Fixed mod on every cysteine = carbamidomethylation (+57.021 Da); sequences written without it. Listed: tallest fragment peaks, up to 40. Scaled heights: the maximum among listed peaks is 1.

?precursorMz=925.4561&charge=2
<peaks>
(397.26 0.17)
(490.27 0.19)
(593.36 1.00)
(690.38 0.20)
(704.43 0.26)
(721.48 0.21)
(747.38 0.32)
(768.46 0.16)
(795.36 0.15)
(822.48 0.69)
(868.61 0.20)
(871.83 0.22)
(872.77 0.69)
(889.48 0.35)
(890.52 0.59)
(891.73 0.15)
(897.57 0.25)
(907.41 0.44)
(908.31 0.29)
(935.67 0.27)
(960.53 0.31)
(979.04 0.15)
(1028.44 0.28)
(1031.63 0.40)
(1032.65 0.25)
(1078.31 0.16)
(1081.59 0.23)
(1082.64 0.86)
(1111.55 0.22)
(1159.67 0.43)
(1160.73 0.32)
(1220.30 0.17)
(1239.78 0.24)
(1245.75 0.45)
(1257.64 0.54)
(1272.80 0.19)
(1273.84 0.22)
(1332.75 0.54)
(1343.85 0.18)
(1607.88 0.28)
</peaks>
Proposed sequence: IESGMSYFITQPVYSK
Probability correct: 0.99
Formula: C85H128N18O26S
Calculated monoisotopic mass: 1848.8968 Da
Share of listed intensity explained: 48%
Bonds covered: 9 of 15
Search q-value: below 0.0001
Protein match: 5-methyltetrahydrofolate-homocysteine methyltransferase (metH, A0A0H3KAS5)
Position in protein: 486-501
Protein's organism: Staphylococcus aureus
Precursor neutral mass: 1848.898 Da
Order not shown by the fragments: I1-E2, S3-M5, P12-V13, Y14-K16
Identified fragments: 593.36 [y5+] | 1082.64 [y9+] | 822.48 [y7+] | 1332.75 [y11+] | 1257.64 [b11+] | 1245.75 [y10+] | 1028.44 [b9+] | 1607.88 [y14+] | 935.67 [y8+] | 704.43 [y6-NH3+] | 897.57 [b8-H2O+] | 1111.55 [b10-H2O+] | 721.48 [y6+] | 490.27 [a5+] | 397.26 [y3+] | 768.46 [b7+]

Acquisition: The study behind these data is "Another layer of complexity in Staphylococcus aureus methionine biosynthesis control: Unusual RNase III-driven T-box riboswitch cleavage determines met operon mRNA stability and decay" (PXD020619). The biological material was derived from Staphylococcus aureus subsp. aureus str. Newman. Conditions of this sample: strain: Newman; material: cells; medium: chemically defined medium without methionine; treatment: methionine addition after methionine deprivation; dose: 10 mM methionine; time: 240 min after methionine addition; method: Orbitrap Elite, label-free. Proteolysis was carried out with trypsin. These are CID spectra. Fragment tolerance: 0.5 m/z.